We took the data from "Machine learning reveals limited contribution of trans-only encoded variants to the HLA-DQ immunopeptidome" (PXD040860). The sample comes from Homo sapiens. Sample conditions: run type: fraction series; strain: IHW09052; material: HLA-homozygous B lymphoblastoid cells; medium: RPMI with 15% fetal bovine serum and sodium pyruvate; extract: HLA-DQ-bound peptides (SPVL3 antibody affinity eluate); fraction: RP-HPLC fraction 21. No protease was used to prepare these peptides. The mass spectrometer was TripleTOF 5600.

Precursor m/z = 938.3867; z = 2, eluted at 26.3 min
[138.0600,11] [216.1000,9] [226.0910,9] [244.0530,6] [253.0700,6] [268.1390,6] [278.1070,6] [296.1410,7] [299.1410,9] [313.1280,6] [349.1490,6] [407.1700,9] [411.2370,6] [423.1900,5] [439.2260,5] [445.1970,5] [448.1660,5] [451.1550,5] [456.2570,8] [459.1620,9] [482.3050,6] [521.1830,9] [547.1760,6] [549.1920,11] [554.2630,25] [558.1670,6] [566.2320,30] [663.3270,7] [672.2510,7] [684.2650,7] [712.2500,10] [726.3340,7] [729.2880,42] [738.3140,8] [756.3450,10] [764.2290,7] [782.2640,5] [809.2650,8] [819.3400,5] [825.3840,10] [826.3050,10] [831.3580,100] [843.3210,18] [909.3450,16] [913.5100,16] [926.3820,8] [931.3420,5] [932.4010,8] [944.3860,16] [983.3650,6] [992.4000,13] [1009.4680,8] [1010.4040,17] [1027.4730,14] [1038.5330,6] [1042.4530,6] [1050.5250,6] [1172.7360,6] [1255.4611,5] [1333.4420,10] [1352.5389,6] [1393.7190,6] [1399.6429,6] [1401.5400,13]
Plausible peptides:
#1 (pyro)-QPENNYNTTPPMLDSDG	0.90
Theoretical neutral mass: 1874.7629 Da
Taxon: Homo sapiens
Precursor neutral mass: 1874.759 Da
Peak assignments:
mz,ion
549.1920,b_5-NH3
554.2630,PPMLD internal
712.2500,b_6-NH3
729.2880,b_6
826.3050,b_7-NH3
831.3580,y_8
843.3210,b_7
926.3820,b_8-H2O
932.4010,y_9
944.3860,b_8
1352.5389,b_12-H2O